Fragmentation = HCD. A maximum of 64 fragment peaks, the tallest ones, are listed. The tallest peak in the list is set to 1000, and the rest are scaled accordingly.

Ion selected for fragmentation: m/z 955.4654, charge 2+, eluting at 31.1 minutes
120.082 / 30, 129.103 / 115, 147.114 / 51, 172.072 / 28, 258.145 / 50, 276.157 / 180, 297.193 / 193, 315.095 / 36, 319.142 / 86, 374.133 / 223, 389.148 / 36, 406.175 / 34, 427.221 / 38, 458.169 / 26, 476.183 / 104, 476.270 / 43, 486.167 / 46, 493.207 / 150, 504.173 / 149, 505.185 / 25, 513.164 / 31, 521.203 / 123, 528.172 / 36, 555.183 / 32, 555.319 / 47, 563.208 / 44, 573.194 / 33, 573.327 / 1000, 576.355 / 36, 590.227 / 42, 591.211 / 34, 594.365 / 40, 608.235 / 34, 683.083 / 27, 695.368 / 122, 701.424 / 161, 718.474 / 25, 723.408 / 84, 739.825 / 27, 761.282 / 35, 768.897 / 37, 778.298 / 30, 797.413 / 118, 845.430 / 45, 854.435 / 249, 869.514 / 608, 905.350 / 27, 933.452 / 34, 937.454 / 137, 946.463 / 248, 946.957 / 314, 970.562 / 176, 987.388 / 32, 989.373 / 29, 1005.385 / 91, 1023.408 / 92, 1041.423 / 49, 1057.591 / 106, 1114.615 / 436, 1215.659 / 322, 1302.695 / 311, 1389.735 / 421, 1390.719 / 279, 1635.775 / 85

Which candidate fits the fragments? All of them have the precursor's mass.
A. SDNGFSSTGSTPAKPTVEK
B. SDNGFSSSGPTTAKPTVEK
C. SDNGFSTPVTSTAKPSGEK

Choose A, SDNGFSSTGSTPAKPTVEK. Totals of matched b and y ions: 20 for A, 15 for B and 11 for C.

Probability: 99%
Fragment matches: [(120.082, "immonium F"), (129.103, "y1-H2O"), (147.114, "y1"), (172.072, "NG internal"), (258.145, "y2-H2O"), (276.157, "y2"), (297.193, "PAK internal"), (319.142, "NGF internal"), (374.133, "b4"), (406.175, "NGFS internal"), (427.221, "PTVE internal"), (476.270, "y4"), (493.207, "a5"), (504.173, "b5-NH3"), (521.203, "b5"), (555.319, "y5-H2O"), (573.327, "y5"), (590.227, "b6-H2O"), (591.211, "b6-NH3"), (594.365, "PAKPTV internal"), (608.235, "b6"), (695.368, "y14++"), (701.424, "y6"), (768.897, "y15++"), (778.298, "b8-H2O"), (797.413, "y16++"), (845.430, "y17-H2O++"), (854.435, "y17++"), (869.514, "y8"), (946.463, "p-H2O++"), (946.957, "p-NH3++"), (970.562, "y9"), (1023.408, "b11-H2O"), (1041.423, "b11"), (1057.591, "y10"), (1114.615, "y11"), (1215.659, "y12"), (1302.695, "y13"), (1389.735, "y14")]